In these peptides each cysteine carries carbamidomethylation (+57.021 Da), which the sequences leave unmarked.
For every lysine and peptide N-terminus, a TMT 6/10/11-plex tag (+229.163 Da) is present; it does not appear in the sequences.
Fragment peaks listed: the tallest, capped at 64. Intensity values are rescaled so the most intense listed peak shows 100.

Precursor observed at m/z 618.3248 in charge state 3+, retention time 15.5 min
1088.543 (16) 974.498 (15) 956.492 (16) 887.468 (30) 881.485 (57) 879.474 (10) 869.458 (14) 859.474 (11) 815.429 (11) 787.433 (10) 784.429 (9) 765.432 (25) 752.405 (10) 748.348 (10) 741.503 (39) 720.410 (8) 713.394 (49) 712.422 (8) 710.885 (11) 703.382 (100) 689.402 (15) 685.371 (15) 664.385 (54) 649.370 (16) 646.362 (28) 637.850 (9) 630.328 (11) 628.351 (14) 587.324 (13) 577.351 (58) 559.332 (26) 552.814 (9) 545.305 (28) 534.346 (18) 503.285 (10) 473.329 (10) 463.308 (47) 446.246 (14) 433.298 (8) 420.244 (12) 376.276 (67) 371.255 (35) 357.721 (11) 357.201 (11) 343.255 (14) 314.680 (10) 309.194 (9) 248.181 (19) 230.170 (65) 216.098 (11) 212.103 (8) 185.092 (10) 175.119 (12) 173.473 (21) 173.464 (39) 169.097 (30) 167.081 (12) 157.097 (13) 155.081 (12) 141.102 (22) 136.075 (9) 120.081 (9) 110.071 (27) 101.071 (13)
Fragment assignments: y1 +K at 376.276 | y2 +S at 463.308 | y3 +N at 577.351 | y4 +S at 664.385 | y5 +T at 765.432 | y6 +N at 879.474 | b1 +I at 343.255 | b3 +SE at 559.332 | b4 +S at 646.362 | b5 +G at 703.382 | b7 +PS at 887.468 | b8 +S at 974.498 | b9 +N at 1088.543 | b4-H2O at 628.351 | b5-H2O at 685.371 | b7-H2O at 869.458 | b8-H2O at 956.492 | a7 at 859.474 | internal GP at 155.081 | internal PS-CO at 157.097 | internal PS-H2O at 167.081 | internal PS at 185.092 | internal NT at 216.098 | cleaved tag at 230.170
Rank 1: ISESGPSSNTSNSK
Confidence in the match: almost certain
PTMs: only the fixed ones | Chemical formula: C70[13C]8H131N19[15N]2O30 | Calculated monoisotopic mass: 1851.9580 Da | Mass error: -2.9 ppm | Intensity explained: 50% | Bonds covered: 11 of 13 | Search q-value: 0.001 | Protein match: Putative exocyst complex component sec10 protein (CTHT_0059750, G0SEU6) | Location: 524-537 | Precursor neutral mass: 1851.953 Da | Residues the ladder does not order: S2-E3, P6-S7

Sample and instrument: The biological source of the sample is Thermochaetoides thermophila. The sample: strain: CGMCC 3.17990; material: mycelium; medium: CCM medium; time: 3 days growth; temperature: 30, 50 and 55 °C mixed in one TMT set; fraction: 2. The digest was prepared with trypsin. Mass spectrometer Q Exactive Plus, fragmentation HCD.